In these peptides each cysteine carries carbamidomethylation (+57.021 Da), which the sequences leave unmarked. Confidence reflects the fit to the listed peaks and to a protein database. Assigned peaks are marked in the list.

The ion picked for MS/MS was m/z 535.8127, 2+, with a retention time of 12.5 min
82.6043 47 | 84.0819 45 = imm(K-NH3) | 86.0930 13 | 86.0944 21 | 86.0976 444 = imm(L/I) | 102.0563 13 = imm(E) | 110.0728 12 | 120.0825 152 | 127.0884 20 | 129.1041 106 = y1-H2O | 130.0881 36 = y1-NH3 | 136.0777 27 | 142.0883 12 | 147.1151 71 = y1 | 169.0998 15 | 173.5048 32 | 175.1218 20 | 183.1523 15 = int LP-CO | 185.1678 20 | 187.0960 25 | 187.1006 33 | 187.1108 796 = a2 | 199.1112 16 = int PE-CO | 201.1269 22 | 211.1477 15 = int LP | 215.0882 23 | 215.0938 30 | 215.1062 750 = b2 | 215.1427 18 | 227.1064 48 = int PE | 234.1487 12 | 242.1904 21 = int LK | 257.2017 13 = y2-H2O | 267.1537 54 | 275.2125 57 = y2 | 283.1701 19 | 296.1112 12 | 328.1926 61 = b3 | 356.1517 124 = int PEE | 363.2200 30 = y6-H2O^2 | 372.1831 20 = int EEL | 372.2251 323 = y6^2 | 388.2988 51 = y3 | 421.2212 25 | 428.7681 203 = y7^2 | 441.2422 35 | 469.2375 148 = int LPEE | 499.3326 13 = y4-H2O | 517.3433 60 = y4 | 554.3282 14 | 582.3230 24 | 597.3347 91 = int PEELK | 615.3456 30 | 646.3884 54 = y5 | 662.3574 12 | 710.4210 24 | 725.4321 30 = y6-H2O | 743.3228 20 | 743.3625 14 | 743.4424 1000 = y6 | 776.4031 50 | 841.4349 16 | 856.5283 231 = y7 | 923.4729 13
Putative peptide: DVLPEELKK
Certainty: 99%
Modifications: none
Precursor error: +8.3 ppm
Matched intensity: 84%
Bond coverage: 7 of 8
From protein: Threonine synthase (THR4, P16120)
Precursor neutral mass: 1069.611 Da
Stretches of unproven order: D1-V2

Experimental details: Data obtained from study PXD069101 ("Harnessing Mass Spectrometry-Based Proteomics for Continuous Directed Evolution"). In terms of species, the sample is from Saccharomyces cerevisiae. Recorded for this sample: method: nano C18 LC, Orbitrap Fusion DDA, label-free. For digestion, trypsin was used. Precursors were fragmented using HCD.